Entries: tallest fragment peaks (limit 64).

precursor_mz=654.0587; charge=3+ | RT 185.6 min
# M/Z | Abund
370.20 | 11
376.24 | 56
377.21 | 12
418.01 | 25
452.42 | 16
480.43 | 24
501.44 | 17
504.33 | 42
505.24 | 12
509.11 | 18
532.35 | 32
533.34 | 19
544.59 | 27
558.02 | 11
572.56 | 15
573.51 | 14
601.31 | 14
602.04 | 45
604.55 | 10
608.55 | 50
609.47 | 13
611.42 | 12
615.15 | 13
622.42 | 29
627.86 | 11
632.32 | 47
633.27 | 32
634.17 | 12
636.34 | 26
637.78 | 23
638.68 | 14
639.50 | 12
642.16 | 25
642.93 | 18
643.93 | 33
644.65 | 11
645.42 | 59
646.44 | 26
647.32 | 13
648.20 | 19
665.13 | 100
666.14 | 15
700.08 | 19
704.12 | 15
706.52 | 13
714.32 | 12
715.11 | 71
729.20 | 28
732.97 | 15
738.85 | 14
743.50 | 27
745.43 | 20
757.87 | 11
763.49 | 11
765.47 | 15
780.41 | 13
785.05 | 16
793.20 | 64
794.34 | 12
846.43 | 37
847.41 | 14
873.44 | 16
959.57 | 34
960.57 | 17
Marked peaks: b(10)(2+) 665.13, b(12)(2+) 793.20, y(1) 376.24, b(9)(2+) 608.55, y(3) 632.32, y(2) 504.33, b(6) 846.43, b(7) 959.57, b(8)(2+) 544.59, b(7)(2+) 480.43, y(4) 745.43, y(6)(2+) 501.44, b(7)+i 960.57, y(5) 873.44, b(6)+i 847.41, y(1)+i 377.21, y(2)+i 505.24, y(7)(2+) 558.02
Top hit: [TMT6plex]-LSM[Oxidation]LGVIQQLQQK[TMT6plex]
Confidence: near certain
Could also be: nothing close
Chemical formula: C81[13C]8H156N20[15N]2O24S; Calculated monoisotopic mass: 1959.1593 Da; Precursor error: -2.5 ppm; Explained intensity: 39%; Backbone bonds with an ion: 7 of 12; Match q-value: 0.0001; Protein: UDP-glucuronosyltransferase 1A1 (Ugt1a1, Q64550); Residues: 43-55; Species: Rattus norvegicus; Neutral mass: 1959.154 Da

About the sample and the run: The sample derives from Rattus norvegicus. Recorded for this sample: strain: Han Wistar (RjHan:WI); time: 12 weeks on diet; diet: CDAA and CSAA animals mixed in one TMT plex. Proteins were cut into peptides with trypsin. Acquisition details: instrument Orbitrap Fusion Lumos, fragmentation CID. Fragment masses are of low resolution, good to about 0.5 m/z.